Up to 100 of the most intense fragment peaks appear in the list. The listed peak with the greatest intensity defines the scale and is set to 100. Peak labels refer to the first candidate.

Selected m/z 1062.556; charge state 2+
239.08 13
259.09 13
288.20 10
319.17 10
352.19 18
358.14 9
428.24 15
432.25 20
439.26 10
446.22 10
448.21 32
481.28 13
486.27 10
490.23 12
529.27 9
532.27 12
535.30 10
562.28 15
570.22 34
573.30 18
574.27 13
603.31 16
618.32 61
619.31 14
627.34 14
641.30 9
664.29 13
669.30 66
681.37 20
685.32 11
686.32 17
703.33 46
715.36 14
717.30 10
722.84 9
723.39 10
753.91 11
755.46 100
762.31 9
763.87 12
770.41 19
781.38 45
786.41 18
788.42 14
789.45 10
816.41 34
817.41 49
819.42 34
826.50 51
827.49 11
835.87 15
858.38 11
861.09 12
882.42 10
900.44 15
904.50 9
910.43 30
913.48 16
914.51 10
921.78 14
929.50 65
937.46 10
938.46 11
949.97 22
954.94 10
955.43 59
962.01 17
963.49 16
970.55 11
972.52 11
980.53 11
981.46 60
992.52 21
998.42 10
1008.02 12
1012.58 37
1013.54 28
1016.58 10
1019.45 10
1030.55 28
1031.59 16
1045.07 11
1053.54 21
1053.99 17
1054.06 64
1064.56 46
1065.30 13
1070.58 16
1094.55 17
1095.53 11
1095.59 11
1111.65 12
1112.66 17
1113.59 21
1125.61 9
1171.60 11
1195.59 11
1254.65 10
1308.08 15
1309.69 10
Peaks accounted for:
319.17	y3 +SGR
448.21	y4 +E
618.32	y6 +GL
781.38	y7 +Y
910.43	y8 +E
981.46	y9 +A
1094.55	y10 +L
1195.59	y11 +T
703.33	b6
816.41	b7 +I
929.50	b8 +L
1030.55	b9 +T
685.32	b6-H2O
1125.61	b10-H2O
1053.54	prec-H2O++
Putative IDs: {"LLEESMILTLAEYGLESGR": "good, 90%"}
Modifications: none | Formula: C93H154N22O32S | Calculated monoisotopic mass: 2123.0820 Da | Intensity explained: 24% | Bonds covered: 10 of 18 | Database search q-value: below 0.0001

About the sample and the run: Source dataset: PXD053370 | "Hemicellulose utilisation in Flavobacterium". In terms of species, the sample is from Flavobacterium sp. F52. Recorded for this sample: strain: DSM2064 (UW101); material: whole cells; medium: minimal A medium with glucose. Protease used: trypsin. The mass spectrometer used for acquisition was Orbitrap Fusion.